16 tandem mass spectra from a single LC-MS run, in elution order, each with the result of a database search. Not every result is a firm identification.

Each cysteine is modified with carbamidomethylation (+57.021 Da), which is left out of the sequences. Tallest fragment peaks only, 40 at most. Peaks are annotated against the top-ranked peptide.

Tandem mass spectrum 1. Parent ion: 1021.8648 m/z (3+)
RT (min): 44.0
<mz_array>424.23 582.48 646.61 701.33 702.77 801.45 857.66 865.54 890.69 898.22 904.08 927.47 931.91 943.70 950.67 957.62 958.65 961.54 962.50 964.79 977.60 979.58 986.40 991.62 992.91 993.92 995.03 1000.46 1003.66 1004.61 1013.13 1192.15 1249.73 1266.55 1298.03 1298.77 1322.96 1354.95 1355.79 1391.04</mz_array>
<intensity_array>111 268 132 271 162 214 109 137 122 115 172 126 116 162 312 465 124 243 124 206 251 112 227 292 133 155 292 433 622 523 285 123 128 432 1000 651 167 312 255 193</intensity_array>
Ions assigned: 701.33 (y6) | 582.48 (y10(2+)) | 646.61 (y11(2+) +K) | 801.45 (y14(2+) +PVL) | 1192.15 (y21(2+)) | 1298.03 (y23(2+) +PN) | 865.54 (y23(3+)) | 1354.95 (y24(2+) +N) | 927.47 (y25(3+) +A) | 950.67 (b18(2+)) | 857.66 (y15-H2O(2+))
Interpretation: GIIANPNCTTM[+15.9949]AAMPVLKPLHDEAGLRR as its M+1 isotope (low); GIIANPNCTTMAAM[+15.9949]PVLKPLHDEAGLRR as its M+1 isotope (very low); GIIANPN[+0.9840]CTTMAAM[+15.9949]PVLKPLHDEAGLRR (very low)
Protein: Aspartate-semialdehyde dehydrogenase (asd, U1EYL2) | Protein positions: 120-147 | Species: Cutibacterium granulosum

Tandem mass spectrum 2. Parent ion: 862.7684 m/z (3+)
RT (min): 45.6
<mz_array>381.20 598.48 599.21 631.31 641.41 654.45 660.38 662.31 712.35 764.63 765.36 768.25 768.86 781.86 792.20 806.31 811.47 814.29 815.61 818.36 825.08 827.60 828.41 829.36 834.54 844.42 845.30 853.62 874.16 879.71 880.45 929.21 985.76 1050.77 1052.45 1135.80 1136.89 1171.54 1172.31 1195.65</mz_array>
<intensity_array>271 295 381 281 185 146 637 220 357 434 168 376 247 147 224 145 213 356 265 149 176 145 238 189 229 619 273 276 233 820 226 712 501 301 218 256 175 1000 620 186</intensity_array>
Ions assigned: 381.20 (y3 +PHK) | 814.29 (y8) | 1195.65 (y12) | 598.48 (y12(2+)) | 662.31 (y13(2+) +K) | 764.63 (y15(2+) +GF) | 879.71 (y17(2+) +TE) | 929.21 (y18(2+) +V) | 985.76 (y19(2+) +L) | 1135.80 (y22(2+) +GNE) | 1171.54 (y23(2+) +A) | 825.08 (y24(3+) +M) | 828.41 (b8) | 599.21 (b6-NH3)
Interpretation: LMAGNELVTEGFKPGQVGSSAMPHK as its M+1 isotope (medium); LMAGN[+0.9840]ELVTEGFKPGQVGSSAMPHK (very low)
Deamidation and a 13C precursor both add about 1 Da.

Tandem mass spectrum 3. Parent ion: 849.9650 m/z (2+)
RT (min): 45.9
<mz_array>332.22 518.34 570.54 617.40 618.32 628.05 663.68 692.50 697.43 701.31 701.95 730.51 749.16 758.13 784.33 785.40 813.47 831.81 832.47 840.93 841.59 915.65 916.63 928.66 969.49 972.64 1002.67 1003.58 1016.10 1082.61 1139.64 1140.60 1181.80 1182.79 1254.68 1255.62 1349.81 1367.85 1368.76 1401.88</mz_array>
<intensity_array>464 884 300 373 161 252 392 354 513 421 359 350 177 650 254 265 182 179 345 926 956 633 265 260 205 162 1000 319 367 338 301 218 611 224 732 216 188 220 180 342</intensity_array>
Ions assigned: 332.22 (y3 +GQK) | 518.34 (y5 +SV) | 617.40 (y6 +V) | 730.51 (y7 +I) | 915.65 (y9 +GQ) | 1002.67 (y10 +S) | 1139.64 (y11 +H) | 570.54 (y11(2+)) | 1254.68 (y12 +N[+0.9840]) | 628.05 (y12(2+)) | 1401.88 (y13 +F) | 701.31 (y13(2+)) | 758.13 (y14(2+) +I) | 697.43 (b6) | 784.33 (b7 +S) | 969.49 (b9 +GQ) | 1082.61 (b10 +I) | 1181.80 (b11 +V) | 1367.85 (b13 +SV) | 749.16 (y14-H2O(2+)) | 1349.81 (b13-H2O) | 813.47 (a8) | 840.93 (precursor-H2O(2+)) | 618.32 (y6+i) | 916.63 (y9+i) | 1003.58 (y10+i) | 1140.60 (y11+i) | 1182.79 (b11+i) | 1255.62 (y12+i) | 1368.76 (b13+i)
Interpretation: AIIFN[+0.9840]HSGQIVSVGQK (fairly high)

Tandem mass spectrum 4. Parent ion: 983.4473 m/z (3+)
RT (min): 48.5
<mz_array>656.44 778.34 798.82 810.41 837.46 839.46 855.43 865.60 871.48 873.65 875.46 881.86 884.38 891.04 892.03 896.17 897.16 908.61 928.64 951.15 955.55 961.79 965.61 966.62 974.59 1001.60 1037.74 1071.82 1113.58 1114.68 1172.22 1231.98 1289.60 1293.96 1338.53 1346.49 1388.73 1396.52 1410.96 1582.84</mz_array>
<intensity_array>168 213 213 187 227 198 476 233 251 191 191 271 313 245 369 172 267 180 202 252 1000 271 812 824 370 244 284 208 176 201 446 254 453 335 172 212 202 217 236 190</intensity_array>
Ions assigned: 778.34 (y7) | 865.60 (y8 +S) | 966.62 (y9 +T) | 1231.98 (y22(2+)) | 1289.60 (y23(2+) +N[+0.9840]) | 1346.49 (y24(2+) +L) | 875.46 (b9) | 656.44 (b13(2+)) | 1037.74 (y10 or y18(2+))
Interpretation: GVTLN[+0.9840]GM[+15.9949]QGFTMGNYHWATSPSPHNAR (low); GVTLN[+0.9840]GMQGFTM[+15.9949]GNYHWATSPSPHNAR (very low)
The peaks do not settle the modification site.

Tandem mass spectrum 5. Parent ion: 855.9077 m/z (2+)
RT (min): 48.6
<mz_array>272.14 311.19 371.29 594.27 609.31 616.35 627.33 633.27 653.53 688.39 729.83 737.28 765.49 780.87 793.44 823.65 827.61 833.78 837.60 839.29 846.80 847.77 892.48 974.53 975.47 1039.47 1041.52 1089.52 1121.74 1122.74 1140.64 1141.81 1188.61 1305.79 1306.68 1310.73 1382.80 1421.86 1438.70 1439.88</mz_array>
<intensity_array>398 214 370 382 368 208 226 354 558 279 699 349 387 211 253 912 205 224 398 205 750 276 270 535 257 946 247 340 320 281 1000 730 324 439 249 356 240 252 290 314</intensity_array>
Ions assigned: 272.14 (y2 +PR) | 371.29 (y3 +V) | 633.27 (y5 +DM[+15.9949]) | 1039.47 (y9) | 1140.64 (y10 +T) | 627.33 (y11(2+) +I) | 1310.73 (y12 +G) | 1438.70 (b14) | 616.35 (y5-NH3) | 311.19 (b3-H2O) | 653.53 (b7-H2O) | 846.80 (precursor-H2O(2+)) | 1141.81 (y10+i) | 1439.88 (b14+i)
Interpretation: LQSAGITGMSMDM[+15.9949]VPR as its M+1 isotope (low); LQSAGITGM[+15.9949]SMDMVPR as its M+1 isotope (very low); LQSAGITGMSM[+15.9949]DMVPR as its M+1 isotope (very low)
The peaks do not settle the modification site.
Protein: NAD(P) transhydrogenase subunit alpha (L860_08065, A0A9X5LT28) | Protein positions: 105-120 | Species: Cutibacterium granulosum

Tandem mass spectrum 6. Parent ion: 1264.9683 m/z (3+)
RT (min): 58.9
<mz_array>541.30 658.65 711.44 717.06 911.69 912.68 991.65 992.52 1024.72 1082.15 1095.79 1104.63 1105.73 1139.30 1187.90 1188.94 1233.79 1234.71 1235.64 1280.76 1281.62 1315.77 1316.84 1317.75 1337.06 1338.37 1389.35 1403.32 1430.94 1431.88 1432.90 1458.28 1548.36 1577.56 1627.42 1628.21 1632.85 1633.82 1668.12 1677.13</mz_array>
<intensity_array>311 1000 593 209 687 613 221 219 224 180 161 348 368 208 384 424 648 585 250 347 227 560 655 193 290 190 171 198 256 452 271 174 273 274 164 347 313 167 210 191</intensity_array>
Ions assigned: 711.44 (y6) | 911.69 (y8 +TV) | 1024.72 (y9 +I) | 1187.90 (y10 +Y) | 1315.77 (y12 +GA) | 658.65 (y12(2+)) | 1430.94 (y13 +N[+0.9840]) | 1632.85 (y15 +SD) | 1139.30 (y21(2+)) | 1280.76 (y24(2+) +PAD) | 541.30 (b5) | 991.65 (b9) | 1104.63 (b10 +I) | 1233.79 (b11 +E) | 1234.71 (b11+i) | 1633.82 (y15+i)
Interpretation: KLAEVTGYEIEPADDLIESSSDN[+0.9840]GAYITVHSAIKR (fairly high)
Protein: Aspartate ammonia-lyase (aspA, U1EXG3) | Protein positions: 163-197 | Species: Cutibacterium granulosum

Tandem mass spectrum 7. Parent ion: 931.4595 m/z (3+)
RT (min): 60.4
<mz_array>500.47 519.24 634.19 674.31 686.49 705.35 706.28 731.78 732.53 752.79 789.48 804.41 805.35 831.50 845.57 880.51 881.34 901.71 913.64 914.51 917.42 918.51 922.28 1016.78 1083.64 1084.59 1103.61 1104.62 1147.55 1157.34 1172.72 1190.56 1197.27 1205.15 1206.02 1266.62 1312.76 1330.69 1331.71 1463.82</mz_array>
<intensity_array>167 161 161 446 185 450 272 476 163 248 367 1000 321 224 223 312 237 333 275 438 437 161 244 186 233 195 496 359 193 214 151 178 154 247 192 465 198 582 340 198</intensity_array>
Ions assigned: 519.24 (y4) | 705.35 (y5 +W) | 804.41 (y6 +V) | 917.42 (y7 +I) | 1103.61 (y9 +N[+0.9840]A) | 1266.62 (y10 +Y) | 731.78 (y12(2+) +PV) | 686.49 (b6) | 1330.69 (b12) | 845.57 (b15(2+) +PVY) | 805.35 (y6+i) | 918.51 (y7+i) | 1104.62 (y9+i) | 1331.71 (b12+i)
Interpretation: ETAVVWDKNTGEPVYN[+0.9840]AIVWQDTR (fairly high)
Protein: Glycerol kinase (glpK, A0A9X5LUC9) | Protein positions: 85-108 | Species: Cutibacterium granulosum

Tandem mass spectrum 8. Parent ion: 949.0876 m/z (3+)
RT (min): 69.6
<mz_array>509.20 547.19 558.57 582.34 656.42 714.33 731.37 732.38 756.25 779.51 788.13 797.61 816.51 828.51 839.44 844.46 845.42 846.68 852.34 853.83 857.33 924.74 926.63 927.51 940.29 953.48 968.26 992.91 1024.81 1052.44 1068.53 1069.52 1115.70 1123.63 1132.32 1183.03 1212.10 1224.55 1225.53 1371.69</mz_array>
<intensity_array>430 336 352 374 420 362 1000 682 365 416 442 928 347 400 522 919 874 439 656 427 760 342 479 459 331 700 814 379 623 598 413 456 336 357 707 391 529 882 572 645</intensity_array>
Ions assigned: 857.33 (y7) | 1068.53 (y9 +NP) | 924.74 (y15(2+)) | 968.26 (y16(2+) +S) | 1024.81 (y17(2+) +L) | 1132.32 (y19(2+) +SQ) | 1183.03 (y20(2+) +T) | 582.34 (b5)
Interpretation: EFFGTSQLSQFM[+15.9949]DQN[+0.9840]NPLAEMTHR (very low); EFFGTSQLSQFM[+15.9949]DQNN[+0.9840]PLAEMTHR (very low)
The peaks do not settle the modification site.

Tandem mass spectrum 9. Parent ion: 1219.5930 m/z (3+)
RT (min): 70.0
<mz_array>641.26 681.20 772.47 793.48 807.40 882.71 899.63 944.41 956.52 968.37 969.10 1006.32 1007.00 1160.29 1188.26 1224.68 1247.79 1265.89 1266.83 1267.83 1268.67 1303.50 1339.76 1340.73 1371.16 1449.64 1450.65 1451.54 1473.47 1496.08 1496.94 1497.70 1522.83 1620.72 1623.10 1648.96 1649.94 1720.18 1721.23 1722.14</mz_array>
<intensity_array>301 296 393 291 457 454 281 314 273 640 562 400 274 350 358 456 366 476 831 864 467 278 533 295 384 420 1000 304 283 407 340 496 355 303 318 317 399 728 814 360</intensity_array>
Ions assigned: 882.71 (y8) | 1449.64 (y13) | 968.37 (y18(2+)) | 1720.18 (b16) | 1721.23 (b16+i)
Interpretation: ATFALQVIAPSHWVVVSNSPTPEPEDGPYDGMSR as its M+2 isotope (very low); ATFALQVIAPSHWVVVSN[+0.9840]SPTPEPEDGPYDGMSR as its M+1 isotope (very low)
Deamidation and a 13C precursor both add about 1 Da.

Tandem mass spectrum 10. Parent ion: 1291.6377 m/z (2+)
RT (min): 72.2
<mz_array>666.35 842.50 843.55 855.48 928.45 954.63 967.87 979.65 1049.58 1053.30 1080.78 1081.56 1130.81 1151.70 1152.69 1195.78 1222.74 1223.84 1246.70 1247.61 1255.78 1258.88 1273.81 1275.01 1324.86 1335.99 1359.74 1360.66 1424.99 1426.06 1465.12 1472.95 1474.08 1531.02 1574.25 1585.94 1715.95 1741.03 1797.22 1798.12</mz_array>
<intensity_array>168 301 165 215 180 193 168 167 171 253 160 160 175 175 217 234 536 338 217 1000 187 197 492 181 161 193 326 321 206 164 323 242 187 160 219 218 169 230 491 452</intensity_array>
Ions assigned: 979.65 (y8) | 1080.78 (y9 +T) | 1151.70 (y10 +A) | 1222.74 (y11 +A) | 1335.99 (y12 +I) | 1472.95 (y13 +H) | 1585.94 (y14 +L) | 1053.30 (y19(2+)) | 1247.61 (b12) | 1223.84 (y11+i) | 1474.08 (y13+i)
Interpretation: GSAFDGAFN[+0.9840]ELHIAATTQAIVEYR (low); GSAFDGAFNELHIAATTQAIVEYR as its M+1 isotope (very low)
Deamidation and a 13C precursor both add about 1 Da.

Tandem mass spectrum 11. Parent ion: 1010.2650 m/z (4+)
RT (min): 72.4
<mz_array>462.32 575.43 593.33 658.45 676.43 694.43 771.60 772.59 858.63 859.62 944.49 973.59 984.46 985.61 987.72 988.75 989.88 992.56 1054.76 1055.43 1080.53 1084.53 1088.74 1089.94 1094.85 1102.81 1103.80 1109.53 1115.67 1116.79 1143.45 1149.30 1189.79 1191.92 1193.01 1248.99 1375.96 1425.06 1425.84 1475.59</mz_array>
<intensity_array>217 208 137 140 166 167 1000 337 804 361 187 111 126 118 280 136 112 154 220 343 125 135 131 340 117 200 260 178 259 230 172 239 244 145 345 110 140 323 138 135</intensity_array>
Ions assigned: 575.43 (y5) | 771.60 (y7 +PV) | 858.63 (y8 +S) | 987.72 (y9 +E) | 1088.74 (y10 +T) | 1189.79 (y11 +T) | 1115.67 (y32(3+)) | 593.33 (b6) | 694.43 (b7 +T) | 1102.81 (b11) | 1425.06 (b28(2+)) | 1475.59 (b29(2+) +T) | 676.43 (b7-H2O) | 462.32 (y4 or b5-H2O) | 1149.30 (y22(2+) or y33(3+)) | 772.59 (y7+i) | 859.62 (y8+i) | 988.75 (y9+i)
Interpretation: AGYSTITPVLVTN[+0.9840]GFAFTTVEGHPADTVTTESPVISVTR as its M+1 isotope (fairly high)
Protein: PTS mannose transporter subunit IIABC (L860_04005, A0A9X5R471) | Protein positions: 663-701 | Species: Cutibacterium granulosum

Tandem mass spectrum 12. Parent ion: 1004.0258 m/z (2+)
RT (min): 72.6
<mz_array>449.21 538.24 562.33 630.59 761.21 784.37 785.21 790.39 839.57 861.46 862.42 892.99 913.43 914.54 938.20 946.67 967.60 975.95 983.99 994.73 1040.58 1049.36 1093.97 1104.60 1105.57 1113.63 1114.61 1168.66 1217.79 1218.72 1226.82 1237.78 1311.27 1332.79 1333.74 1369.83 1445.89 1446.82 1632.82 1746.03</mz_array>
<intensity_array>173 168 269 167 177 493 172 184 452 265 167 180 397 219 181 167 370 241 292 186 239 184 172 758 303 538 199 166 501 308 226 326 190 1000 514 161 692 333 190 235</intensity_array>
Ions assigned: 538.24 (y4) | 839.57 (y7 +SLT) | 967.60 (y8 +Q) | 1104.60 (y9 +H) | 1217.79 (y10 +L) | 1332.79 (y11 +D) | 1445.89 (y12 +I) | 861.46 (y14(2+) +YI) | 946.67 (y16(2+) +GI) | 449.21 (b4) | 562.33 (b5 +I) | 790.39 (b7 +ID) | 1040.58 (b9 +LH) | 1168.66 (b10 +Q) | 1632.82 (b14) | 1746.03 (b15 +I) | 1237.78 (b11-H2O) | 1105.57 (y9+i) | 1218.72 (y10+i) | 1333.74 (y11+i) | 1446.82 (y12+i)
Interpretation: N[+0.9840]GIYIIDLHQSLTYIDK (high)
Protein: Small ribosomal subunit protein uS2 (rpsB, U1FGR2) | Protein positions: 36-52 | Species: Cutibacterium granulosum

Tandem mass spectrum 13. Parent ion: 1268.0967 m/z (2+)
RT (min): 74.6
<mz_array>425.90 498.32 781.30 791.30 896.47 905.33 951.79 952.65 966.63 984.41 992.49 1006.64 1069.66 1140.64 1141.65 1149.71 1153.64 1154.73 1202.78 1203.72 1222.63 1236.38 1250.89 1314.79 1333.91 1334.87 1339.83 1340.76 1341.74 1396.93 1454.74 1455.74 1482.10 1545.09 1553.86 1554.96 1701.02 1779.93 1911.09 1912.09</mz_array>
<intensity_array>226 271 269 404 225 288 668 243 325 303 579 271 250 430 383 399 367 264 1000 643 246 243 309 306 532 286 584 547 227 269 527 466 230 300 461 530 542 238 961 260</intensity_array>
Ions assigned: 791.30 (y7) | 905.33 (y8 +N) | 1006.64 (y9 +T) | 1153.64 (y10 +F) | 1454.74 (y13 +TAE) | 1553.86 (y14 +V) | 1701.02 (y15 +F) | 1911.09 (y17 +PL) | 1154.73 (y10+i) | 1455.74 (y13+i) | 1554.96 (y14+i) | 1912.09 (y17+i)
Interpretation: DSTYSAPLFVTAEFTNN[+0.9840]ETGEIK (medium); DSTYSAPLFVTAEFTN[+0.9840]NETGEIK (very low)
The peaks do not settle the modification site.

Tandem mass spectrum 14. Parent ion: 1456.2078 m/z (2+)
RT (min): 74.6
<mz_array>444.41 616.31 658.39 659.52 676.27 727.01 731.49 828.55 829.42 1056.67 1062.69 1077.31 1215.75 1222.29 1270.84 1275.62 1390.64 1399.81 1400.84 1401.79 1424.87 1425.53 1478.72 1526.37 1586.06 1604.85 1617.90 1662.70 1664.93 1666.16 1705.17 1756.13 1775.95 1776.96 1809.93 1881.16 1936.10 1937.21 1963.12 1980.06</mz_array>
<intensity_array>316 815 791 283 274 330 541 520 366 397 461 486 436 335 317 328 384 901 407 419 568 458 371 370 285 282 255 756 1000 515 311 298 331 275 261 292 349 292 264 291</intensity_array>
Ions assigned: nothing assigned
Interpretation: no reliable match

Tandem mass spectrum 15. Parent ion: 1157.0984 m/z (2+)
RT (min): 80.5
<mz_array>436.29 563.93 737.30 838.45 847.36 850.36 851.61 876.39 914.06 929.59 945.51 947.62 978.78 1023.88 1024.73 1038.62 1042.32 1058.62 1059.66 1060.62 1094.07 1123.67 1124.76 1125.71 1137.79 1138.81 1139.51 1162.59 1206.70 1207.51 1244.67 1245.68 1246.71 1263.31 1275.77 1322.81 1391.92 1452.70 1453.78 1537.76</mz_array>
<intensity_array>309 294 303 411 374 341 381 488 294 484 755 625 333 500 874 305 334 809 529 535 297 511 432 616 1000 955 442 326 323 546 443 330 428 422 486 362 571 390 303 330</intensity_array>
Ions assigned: 737.30 (y7) | 850.36 (y8 +L) | 1123.67 (y11 +SSV) | 1452.70 (y14 +DTL) | 1058.62 (b10-H2O) | 1059.66 (b10-H2O+i) | 1124.76 (y11+i) | 1453.78 (y14+i)
Interpretation: VFLGMNVVDTLSSVLDTM[+15.9949]GVAK as its M+1 isotope (low); VFLGMN[+0.9840]VVDTLSSVLDTM[+15.9949]GVAK (very low)
Deamidation and a 13C precursor both add about 1 Da.

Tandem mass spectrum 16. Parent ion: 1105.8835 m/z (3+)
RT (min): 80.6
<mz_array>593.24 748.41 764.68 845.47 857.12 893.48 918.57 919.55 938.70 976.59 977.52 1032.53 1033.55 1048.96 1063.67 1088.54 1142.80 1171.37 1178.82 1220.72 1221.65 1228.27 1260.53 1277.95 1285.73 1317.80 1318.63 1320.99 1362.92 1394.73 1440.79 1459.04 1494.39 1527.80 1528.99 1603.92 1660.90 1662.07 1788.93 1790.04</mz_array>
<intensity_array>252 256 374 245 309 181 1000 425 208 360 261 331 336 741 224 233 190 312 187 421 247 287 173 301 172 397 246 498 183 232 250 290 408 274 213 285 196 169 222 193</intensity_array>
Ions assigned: 593.24 (y5) | 918.57 (y8 +PDI) | 1032.53 (y9 +N) | 1260.53 (y11 +DL) | 1317.80 (y12 +G) | 1527.80 (y14 +PI) | 764.68 (y14(2+)) | 938.70 (y17(2+) +YGK) | 1048.96 (y19(2+) +GY) | 748.41 (b7) | 976.59 (b9 +DL) | 1220.72 (b11 +ML) | 1277.95 (b12 +G) | 1440.79 (b13 +Y) | 1603.92 (b14 +Y) | 1660.90 (b15 +G) | 1788.93 (b16 +K) | 1142.80 (b21(2+)) | 845.47 (b8-H2O) | 857.12 (y16(2+) or y23(3+)) | 919.55 (y8+i) | 977.52 (b9+i) | 1221.65 (b11+i) | 1318.63 (y12+i) | 1528.99 (y14+i) | 1662.07 (b15+i) | 1790.04 (b16+i)
Interpretation: N[+0.9840]LTAEFADLMLGYYGKPIGDLNPDIVEM[+15.9949]AK (very low)

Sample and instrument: Species sampled: Cutibacterium granulosum DSM 20700. The protease used was trypsin. Mass spectrometer Orbitrap Fusion Lumos, fragmentation CID. Fragment tolerance: 0.5 m/z.